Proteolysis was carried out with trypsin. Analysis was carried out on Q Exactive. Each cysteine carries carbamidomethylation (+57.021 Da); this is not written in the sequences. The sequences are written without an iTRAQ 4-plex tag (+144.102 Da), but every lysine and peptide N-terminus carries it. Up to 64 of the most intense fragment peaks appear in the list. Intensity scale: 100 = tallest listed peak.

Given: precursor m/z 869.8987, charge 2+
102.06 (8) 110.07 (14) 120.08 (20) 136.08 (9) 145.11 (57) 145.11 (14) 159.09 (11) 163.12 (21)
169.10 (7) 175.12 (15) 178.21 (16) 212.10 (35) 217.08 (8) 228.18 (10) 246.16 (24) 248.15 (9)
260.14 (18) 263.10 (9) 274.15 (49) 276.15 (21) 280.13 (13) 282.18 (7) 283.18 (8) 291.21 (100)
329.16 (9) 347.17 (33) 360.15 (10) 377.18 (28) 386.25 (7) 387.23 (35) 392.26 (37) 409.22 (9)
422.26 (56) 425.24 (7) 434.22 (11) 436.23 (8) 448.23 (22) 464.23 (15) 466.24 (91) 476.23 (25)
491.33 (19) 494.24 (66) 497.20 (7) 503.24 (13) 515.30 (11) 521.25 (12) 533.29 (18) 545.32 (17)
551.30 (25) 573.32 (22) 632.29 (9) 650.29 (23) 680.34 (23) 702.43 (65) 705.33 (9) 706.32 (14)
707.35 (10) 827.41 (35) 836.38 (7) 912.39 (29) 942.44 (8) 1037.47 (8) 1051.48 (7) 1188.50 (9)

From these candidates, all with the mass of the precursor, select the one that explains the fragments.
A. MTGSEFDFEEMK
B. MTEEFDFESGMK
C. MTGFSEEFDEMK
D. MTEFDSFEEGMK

The answer is A. How many b and y ions does each candidate match? 12 for A, 3 for B, 7 for C and 3 for D.

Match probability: 99%
Assigned peaks:
y1: 291.21
cleaved tag: 145.11
y2: 422.26
y5: 827.41
b7: 912.39
y3: 551.30
y4: 680.34
b5: 650.29
b1: 276.15
imm F: 120.08
y3-H2O: 533.29
b4-H2O: 503.24
b4: 521.25
b3: 434.22
b5-H2O: 632.29
b9: 1188.50
a1: 248.15
imm E: 102.06
y6: 942.44